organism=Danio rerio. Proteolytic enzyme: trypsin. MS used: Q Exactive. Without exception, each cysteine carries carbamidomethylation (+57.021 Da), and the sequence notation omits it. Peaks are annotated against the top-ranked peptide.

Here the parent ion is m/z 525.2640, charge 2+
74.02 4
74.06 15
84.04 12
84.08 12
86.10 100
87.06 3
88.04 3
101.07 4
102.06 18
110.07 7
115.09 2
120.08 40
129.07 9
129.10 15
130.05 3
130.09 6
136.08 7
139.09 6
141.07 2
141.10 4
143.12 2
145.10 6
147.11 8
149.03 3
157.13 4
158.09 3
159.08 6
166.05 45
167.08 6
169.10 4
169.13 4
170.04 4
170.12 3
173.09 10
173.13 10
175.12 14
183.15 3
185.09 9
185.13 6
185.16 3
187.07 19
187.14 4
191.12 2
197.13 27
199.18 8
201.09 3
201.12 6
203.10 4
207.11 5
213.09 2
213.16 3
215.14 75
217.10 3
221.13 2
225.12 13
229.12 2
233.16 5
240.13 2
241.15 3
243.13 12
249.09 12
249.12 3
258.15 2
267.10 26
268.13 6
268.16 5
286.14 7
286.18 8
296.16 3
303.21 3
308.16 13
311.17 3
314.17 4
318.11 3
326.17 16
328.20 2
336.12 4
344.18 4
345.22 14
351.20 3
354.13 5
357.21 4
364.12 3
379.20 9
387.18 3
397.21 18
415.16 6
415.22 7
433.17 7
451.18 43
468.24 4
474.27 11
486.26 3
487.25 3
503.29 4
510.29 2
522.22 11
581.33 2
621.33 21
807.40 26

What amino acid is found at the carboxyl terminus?
R = arginine.

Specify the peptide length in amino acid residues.
The peptide is 9 residues long.

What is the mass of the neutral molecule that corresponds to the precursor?
It comes to 1048.513 Da, via (m/z − 1.00728) × 2.

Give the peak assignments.
84.04 E-H2O immonium; 86.10 L/I immonium; 102.06 a1; 120.08 F immonium; 158.09 y1-NH3; 175.12 y1; 215.14 a2; 225.12 b2-H2O; 243.13 b2; 311.17 y5++; 328.20 y3-NH3; 345.22 y3; 474.27 y4; 621.33 y5; 807.40 y7

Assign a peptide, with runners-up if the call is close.
1. EIGEFEGLR | 0.90

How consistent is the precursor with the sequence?
Theory gives m/z 525.2667; the error is then -5.2 ppm.

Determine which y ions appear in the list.
y1, y3, y4, y5 and y7.

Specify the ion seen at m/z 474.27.
The ion y4 accounts for m/z 474.27: the last 4 residues (EGLR), charge 1+.

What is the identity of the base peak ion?
The peak at m/z 86.10 comes from L/I immonium, that is, the immonium ion of leucine or isoleucine.